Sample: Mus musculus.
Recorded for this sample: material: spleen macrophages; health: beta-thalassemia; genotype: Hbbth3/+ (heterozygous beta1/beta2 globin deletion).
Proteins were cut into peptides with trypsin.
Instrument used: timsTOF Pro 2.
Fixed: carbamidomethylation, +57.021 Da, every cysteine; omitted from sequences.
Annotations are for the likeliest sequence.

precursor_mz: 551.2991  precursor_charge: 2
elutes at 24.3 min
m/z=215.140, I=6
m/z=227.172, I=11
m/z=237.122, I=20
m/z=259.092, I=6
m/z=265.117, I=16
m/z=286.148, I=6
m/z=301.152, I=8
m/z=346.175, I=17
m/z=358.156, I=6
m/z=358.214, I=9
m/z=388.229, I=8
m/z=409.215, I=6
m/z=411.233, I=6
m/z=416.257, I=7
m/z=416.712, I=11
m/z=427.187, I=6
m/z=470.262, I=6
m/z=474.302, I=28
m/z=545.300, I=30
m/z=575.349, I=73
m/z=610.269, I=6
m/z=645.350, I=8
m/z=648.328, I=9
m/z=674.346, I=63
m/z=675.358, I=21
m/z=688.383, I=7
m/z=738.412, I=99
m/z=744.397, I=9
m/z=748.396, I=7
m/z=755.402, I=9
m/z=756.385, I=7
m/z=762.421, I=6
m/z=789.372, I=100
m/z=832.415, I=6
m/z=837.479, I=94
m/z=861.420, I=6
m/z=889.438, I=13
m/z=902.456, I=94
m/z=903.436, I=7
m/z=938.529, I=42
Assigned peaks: 474.302 is y4+; 575.349 is y5+; 738.412 is y6+; 837.479 is y7+; 938.529 is y8+; 265.117 is b2+; 346.175 is b3-H2O+; 237.122 is a2+
Potential peptides:
#1 YTVYTVISR, very high, 99%
PTMs: none | Elemental formula: C51H80N12O15 | Explained intensity: 43% | Cleavages seen: 5 of 8 | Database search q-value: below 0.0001 | From protein: Integrin alpha-D (Itgad, Q3V0T4) | Species: Mus musculus
Probable co-eluting peptide: SILDEELQR/2 at m/z 551.79, with 416.257 is y3+; 545.300 is y4+; 674.346 is y5+; 789.372 is y6+; 902.456 is y7+